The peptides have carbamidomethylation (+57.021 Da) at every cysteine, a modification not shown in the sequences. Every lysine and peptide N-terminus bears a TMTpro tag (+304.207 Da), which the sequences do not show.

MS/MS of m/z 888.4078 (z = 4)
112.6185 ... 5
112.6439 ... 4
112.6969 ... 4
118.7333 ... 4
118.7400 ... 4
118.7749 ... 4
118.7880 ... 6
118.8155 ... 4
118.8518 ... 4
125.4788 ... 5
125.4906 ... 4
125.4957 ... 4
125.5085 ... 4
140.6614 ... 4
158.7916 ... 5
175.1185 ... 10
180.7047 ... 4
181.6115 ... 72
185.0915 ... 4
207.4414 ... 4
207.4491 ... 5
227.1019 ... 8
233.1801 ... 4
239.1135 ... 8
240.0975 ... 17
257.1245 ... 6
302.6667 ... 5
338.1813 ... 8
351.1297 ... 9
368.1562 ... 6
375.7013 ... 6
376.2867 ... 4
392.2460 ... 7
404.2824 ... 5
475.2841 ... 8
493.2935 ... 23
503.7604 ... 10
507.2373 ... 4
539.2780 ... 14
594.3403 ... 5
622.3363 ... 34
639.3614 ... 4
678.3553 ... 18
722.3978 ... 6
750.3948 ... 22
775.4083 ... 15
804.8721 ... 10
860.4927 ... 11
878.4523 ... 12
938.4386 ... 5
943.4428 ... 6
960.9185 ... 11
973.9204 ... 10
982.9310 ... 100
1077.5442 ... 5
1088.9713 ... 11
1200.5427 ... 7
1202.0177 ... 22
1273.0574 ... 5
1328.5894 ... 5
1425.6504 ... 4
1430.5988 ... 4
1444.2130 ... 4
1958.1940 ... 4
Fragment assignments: 175.1185 is y1 +R, 338.1813 is y2 +Y, 943.4428 is y6, 1200.5427 is y8 +EQ, 1328.5894 is y9 +Q, 1425.6504 is y10 +P, 1088.9713 is y17++, 1202.0177 is y19++ +PE, 1273.0574 is y21++ +AA, 392.2460 is b1 +S, 493.2935 is b2 +T, 622.3363 is b3 +E, 750.3948 is b4 +Q, 878.4523 is b5 +Q, 1077.5442 is b7 +QA, 507.2373 is y3-NH3, 475.2841 is b2-H2O, 594.3403 is a3, 722.3978 is a4
Interpretation: STEQQQAAPEPDPSTMTPQEQQQYWYR with a sodium ion in place of a proton (+21.982 Da); the site is not settled - 90%
Protein match: YLP motif-containing protein 1 (YLPM1, P49750)
Position in protein: 273-299

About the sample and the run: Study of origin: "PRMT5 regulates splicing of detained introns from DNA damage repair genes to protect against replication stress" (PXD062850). The sample material stems from Homo sapiens. Conditions of this sample: material: Merkel cell carcinoma cells. Digestion protease: trypsin. Instrument = Orbitrap Eclipse; fragmentation = HCD.